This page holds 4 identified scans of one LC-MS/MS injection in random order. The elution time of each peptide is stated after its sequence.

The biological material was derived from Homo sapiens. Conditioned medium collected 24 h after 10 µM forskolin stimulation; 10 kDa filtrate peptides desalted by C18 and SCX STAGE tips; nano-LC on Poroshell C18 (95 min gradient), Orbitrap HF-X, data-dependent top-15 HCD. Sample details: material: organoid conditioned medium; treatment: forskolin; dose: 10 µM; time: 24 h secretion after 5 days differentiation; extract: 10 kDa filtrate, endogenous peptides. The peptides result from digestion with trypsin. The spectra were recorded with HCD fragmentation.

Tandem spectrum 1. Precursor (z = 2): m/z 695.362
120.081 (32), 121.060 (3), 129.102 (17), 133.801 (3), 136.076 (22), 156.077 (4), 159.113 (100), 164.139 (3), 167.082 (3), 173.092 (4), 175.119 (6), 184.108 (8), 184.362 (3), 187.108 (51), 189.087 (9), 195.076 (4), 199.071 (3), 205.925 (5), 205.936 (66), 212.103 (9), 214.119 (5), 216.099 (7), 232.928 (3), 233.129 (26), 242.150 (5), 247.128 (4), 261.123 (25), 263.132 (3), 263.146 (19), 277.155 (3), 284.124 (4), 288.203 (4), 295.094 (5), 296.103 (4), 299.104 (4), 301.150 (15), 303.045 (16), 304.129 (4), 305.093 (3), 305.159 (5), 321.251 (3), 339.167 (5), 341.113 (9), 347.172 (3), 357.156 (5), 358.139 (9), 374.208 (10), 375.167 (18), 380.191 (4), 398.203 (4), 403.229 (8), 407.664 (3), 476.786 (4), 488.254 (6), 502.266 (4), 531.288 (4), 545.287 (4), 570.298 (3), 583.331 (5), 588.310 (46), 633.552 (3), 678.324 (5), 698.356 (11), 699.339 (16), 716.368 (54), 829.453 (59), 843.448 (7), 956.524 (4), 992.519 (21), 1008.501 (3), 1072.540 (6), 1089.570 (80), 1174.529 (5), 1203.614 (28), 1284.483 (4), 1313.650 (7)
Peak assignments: 247.13 y2+ +LD, 403.23 y3+ +R, 531.29 y4+ +Q, 588.31 y5+ +G, 716.37 y6+ +Q, 829.45 y7+ +L, 992.52 y8+ +Y, 1089.57 y9+ +P, 545.29 y9++, 1203.61 y10+ +N, 187.11 b2+ +SV, 301.15 b3+ +N, 398.20 b4+ +P, 570.30 y5-H2O+, 698.36 y6-H2O+, 699.34 y6-NH3+, 1072.54 y9-NH3+, 284.12 b3-NH3+, 380.19 b4-H2O+, 159.11 a2+, 184.11 internal NP-CO, 212.10 internal NP, 214.12 internal VN, 233.13 internal PY-CO, 242.15 internal LQ, 261.12 internal PY, 277.16 internal YL, 374.21 internal PYL, 375.17 internal NPY, 502.27 internal PYLQ, 136.08 immonium Y
Sequences that fit:
  SVNPYLQGQRLD (0.99)
tR = 36.4 min

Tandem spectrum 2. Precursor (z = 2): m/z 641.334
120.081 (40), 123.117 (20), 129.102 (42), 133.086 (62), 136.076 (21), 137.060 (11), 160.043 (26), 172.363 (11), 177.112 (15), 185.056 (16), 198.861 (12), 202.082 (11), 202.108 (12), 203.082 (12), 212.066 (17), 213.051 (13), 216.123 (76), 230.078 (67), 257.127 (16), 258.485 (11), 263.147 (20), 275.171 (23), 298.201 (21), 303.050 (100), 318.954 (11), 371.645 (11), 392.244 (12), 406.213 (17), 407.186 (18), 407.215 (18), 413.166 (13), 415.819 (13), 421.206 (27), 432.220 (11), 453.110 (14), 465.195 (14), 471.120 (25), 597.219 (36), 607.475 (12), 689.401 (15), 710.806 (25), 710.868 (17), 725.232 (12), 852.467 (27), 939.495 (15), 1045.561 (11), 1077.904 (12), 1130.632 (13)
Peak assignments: 275.17 y3+ +GAK, 406.21 y4+ +M, 689.40 y7+ +GLL, 852.47 y8+ +Y, 939.50 y9+ +S, 230.08 b2+ +DN, 129.10 y1-H2O+, 212.07 b2-H2O+, 213.05 b2-NH3+, 413.17 b4-NH3+, 202.08 a2+, 421.21 internal LSYG, 136.08 immonium Y
Sequences that fit:
  DNLSYGLLMGAK (0.99)
tR = 52.6 min

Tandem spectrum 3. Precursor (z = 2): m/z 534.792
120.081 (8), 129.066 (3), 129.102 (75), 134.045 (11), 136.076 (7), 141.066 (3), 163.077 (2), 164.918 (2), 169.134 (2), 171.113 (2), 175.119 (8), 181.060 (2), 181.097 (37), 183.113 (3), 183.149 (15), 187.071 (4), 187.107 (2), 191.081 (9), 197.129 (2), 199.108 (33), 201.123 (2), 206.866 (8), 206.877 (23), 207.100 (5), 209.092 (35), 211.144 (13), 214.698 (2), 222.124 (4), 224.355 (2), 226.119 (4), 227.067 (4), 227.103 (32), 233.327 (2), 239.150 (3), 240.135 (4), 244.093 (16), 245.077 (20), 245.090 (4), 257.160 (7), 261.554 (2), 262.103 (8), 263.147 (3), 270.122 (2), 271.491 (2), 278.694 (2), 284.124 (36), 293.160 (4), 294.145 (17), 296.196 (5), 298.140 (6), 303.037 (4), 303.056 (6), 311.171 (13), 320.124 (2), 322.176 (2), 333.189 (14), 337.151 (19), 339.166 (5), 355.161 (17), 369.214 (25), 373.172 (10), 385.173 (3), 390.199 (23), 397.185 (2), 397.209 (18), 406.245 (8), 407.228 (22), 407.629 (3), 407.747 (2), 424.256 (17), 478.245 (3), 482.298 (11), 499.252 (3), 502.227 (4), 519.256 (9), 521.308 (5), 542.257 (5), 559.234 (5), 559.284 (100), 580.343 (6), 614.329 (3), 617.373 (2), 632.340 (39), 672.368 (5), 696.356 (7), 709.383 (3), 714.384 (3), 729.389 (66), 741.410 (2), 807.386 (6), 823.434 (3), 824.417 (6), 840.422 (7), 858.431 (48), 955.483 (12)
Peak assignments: 175.12 y1+ +R, 333.19 y3+ +AS, 559.28 y5+ +PE, 672.37 y6+ +L, 729.39 y7+ +G, 858.43 y8+ +E, 955.48 y9+ +P, 478.25 y9++, 211.14 b2+ +LP, 397.21 b4+ +EG, 542.26 y5-NH3+, 840.42 y8-H2O+, 322.18 b3-H2O+, 183.15 a2+, 369.21 a4+, 284.12 internal PEG, 298.14 internal PEA, 385.17 internal PEAS
Sequences that fit:
  LPEGLPEASR (0.99)
tR = 31.6 min

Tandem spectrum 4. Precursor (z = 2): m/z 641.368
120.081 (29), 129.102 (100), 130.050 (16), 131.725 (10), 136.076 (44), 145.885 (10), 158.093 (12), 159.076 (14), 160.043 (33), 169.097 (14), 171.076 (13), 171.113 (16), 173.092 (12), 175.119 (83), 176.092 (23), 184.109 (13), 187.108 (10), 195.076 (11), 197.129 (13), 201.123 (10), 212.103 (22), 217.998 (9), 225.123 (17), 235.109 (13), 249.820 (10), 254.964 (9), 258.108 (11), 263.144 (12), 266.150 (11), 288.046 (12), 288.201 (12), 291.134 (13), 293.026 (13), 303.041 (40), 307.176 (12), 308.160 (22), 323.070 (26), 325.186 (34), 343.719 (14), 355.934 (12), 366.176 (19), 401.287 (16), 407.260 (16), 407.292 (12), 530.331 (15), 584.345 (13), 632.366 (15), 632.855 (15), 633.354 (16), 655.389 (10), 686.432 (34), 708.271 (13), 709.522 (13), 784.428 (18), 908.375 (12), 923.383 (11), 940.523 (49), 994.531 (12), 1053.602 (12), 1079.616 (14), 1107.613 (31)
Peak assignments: 175.12 y1+ +R, 288.20 y2+ +L, 401.29 y3+ +L, 530.33 y4+ +E, 686.43 y5+ +R, 343.72 y5++, 584.35 y10++, 212.10 b2+ +NP, 325.19 b3+ +L, 994.53 b9+, 1107.61 b10+ +L, 158.09 y1-NH3+, 784.43 y6-NH3+, 940.52 y8-NH3+, 1053.60 y9-NH3+, 195.08 b2-NH3+, 307.18 b3-H2O+, 308.16 b3-NH3+, 184.11 a2+, 1079.62 a10+, 632.37 prec-H2O++, 632.86 prec-NH3++, 633.35 prec-NH3++ 13C
Sequences that fit:
  NPLGVDRELLR (0.99)
tR = 39.1 min